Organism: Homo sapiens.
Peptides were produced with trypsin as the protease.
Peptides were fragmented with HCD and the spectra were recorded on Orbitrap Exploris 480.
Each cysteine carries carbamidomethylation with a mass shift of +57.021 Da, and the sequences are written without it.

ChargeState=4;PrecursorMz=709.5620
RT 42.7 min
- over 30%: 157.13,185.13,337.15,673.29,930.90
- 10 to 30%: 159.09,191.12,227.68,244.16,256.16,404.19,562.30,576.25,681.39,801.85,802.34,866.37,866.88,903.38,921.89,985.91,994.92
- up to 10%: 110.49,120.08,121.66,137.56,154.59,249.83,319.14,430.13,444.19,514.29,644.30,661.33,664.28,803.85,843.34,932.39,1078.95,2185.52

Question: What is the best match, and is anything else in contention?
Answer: ALAFGNSWQEETRPGCGATEPGDCPK
Assignment confidence: near certain, 99%

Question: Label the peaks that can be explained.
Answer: imm(F) 120.08, a2 157.13, imm(W) 159.09, b2 185.13, y2 244.16, b3 256.16, int(FGN) 319.14, y6++ 337.15, y3 404.19, int(PGDC) 430.13, int(WQE) 444.19, y5 576.25, b7-NH3 644.30, b7 661.33, y13-H2O++ 664.28, y6 673.29, y15++ 801.85, y7 802.34, y16++ 866.37, y8 903.38, y17-H2O++ 921.89, y17++ 930.90, y18-H2O++ 985.91, y18++ 994.92, y19-H2O++ 1078.95

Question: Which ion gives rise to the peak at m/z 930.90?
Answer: m/z 930.90: y17++, the last 17 residues (EETRPGCGATEPGDCPK), charge 2+.

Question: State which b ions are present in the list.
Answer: b2, b3 and b7.